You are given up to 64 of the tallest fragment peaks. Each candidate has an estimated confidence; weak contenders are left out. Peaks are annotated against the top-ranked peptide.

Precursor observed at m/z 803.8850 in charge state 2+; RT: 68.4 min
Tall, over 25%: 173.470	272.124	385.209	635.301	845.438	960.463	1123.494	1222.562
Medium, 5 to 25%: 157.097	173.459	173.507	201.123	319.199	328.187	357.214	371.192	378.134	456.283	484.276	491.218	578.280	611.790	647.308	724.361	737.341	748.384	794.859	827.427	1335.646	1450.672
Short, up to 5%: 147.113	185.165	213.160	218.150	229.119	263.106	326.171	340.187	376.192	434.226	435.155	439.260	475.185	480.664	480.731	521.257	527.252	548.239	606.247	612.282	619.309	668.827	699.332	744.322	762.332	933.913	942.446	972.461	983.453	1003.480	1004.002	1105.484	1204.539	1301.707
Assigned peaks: {"147.113": "y1+", "218.150": "y2+", "319.199": "y3+", "434.226": "y4+", "521.257": "y5+", "578.280": "y6+", "635.301": "y7+", "748.384": "y8+", "845.438": "y9+", "960.463": "y10+", "480.731": "y10++", "1123.494": "y11+", "1222.562": "y12+", "611.790": "y12++", "1335.646": "y13+", "1450.672": "y14+", "157.097": "b2+", "272.124": "b3+", "385.209": "b4+", "484.276": "b5+", "647.308": "b6+", "762.332": "b7+", "972.461": "b9+", "201.123": "y2-NH3+", "827.427": "y9-H2O+", "942.446": "y10-H2O+", "1105.484": "y11-H2O+", "744.322": "b7-H2O+", "357.214": "a4+", "456.283": "a5+", "619.309": "a6+", "185.165": "int. IV-CO", "213.160": "int. IV", "229.119": "int. DI", "263.106": "int. VM(+31.99)", "326.171": "int. DPL", "328.187": "int. VDI", "376.192": "int. IVM(+31.99)", "378.134": "int. VM(+31.99)D", "475.185": "int. VM(+31.99)DP", "491.218": "int. DIVM(+31.99)"}
Plausible peptides:
1. GVDIVM(+31.99)DPLGGSDTAK, 90%
Modifications: dioxidation on M6
Molecular formula: C66H111N17O27S
Share of listed intensity explained: 84%
Bonds covered: 14 of 15
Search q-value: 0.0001
Neutral mass: 1605.755 Da

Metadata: The material is from Sus scrofa. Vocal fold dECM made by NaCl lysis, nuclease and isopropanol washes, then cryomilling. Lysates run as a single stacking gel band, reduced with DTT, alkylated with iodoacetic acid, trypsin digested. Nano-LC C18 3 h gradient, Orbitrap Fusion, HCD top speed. Conditions of this sample: material: small intestinal submucosa; treatment: decellularized (commercial). Digestion: trypsin. Which instrument? Orbitrap Fusion.